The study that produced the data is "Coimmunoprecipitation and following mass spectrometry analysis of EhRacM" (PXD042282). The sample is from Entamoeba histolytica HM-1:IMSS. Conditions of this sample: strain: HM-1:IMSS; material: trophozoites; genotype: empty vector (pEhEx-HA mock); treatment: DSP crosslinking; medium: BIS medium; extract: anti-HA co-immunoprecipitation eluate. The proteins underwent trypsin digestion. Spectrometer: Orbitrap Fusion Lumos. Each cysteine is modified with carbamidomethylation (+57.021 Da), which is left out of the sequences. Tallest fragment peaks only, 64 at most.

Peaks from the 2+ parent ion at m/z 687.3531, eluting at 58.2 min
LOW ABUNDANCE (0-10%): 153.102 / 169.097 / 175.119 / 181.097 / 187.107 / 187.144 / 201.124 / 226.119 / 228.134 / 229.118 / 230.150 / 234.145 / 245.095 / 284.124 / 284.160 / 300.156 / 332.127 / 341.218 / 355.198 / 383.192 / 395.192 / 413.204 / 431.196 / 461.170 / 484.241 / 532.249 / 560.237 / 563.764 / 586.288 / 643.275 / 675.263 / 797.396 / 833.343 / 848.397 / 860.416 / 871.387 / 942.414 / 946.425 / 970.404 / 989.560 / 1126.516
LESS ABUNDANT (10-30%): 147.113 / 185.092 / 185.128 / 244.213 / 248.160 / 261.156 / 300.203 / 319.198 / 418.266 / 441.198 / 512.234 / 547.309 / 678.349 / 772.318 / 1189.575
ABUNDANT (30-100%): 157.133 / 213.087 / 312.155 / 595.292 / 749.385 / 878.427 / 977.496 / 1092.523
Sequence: LAPDVEAMEVATK, probability 0.99
Modifications: none
Elemental formula: C59H100N14O21S
Precursor mass error: +0.6 ppm
Explained intensity: 78%
Cleavages seen: 11 of 12
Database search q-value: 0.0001
Observed mass: 1372.692 Da
What each peak is: 147.113 y1 | 248.160 y2 | 319.198 y3 | 418.266 y4 | 547.309 y5 | 678.349 y6 | 749.385 y7 | 878.427 y8 | 977.496 y9 | 1092.523 y10 | 1189.575 y11 | 595.292 y11 2+ | 185.128 b2 | 230.150 y2-H2O | 860.416 y8-H2O | 586.288 y11-H2O 2+ | 157.133 a2 | 169.097 int AP | 185.092 int PD-CO | 201.124 int VE-CO | 213.087 int PD | 229.118 int VE | 284.124 int APD | 300.156 int VEA | 312.155 int PDV | 332.127 int EAM | 383.192 int APDV | 431.196 int VEAM | 441.198 int PDVE | 461.170 int EAME | 512.234 int PDVEA | 643.275 int PDVEAM